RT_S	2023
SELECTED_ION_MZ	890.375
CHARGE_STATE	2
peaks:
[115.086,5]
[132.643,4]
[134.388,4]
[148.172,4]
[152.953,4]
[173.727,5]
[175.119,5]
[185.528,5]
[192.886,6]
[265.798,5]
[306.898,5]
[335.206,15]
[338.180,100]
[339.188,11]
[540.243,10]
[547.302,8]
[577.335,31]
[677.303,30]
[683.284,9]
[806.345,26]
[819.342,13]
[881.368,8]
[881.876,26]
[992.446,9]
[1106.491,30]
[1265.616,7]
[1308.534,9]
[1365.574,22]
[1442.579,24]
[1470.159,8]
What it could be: {"AASGGAGSDNSVEHSDYR": 0.99}
Calculated monoisotopic mass: 1778.7456 Da; Intensity explained: 72%; Bonds covered: 10 of 17; Taxon: Homo sapiens; Precursor neutral mass: 1778.735 Da
Annotation: 175.119 [y(1)], 338.180 [y(2)], 540.243 [y(4)], 677.303 [y(5)], 806.345 [y(6)], 992.446 [y(8)], 1106.491 [y(9)], 1308.534 [y(11)], 1365.574 [y(12)], 683.284 [y(12)^2+], 819.342 [y(16)^2+], 1442.579 [b(16)], 115.086 [a(2)], 881.368 [precursor-H2O^2+], 881.876 [precursor-NH3^2+]

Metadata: The specimen is from Homo sapiens. Fragmentation = HCD.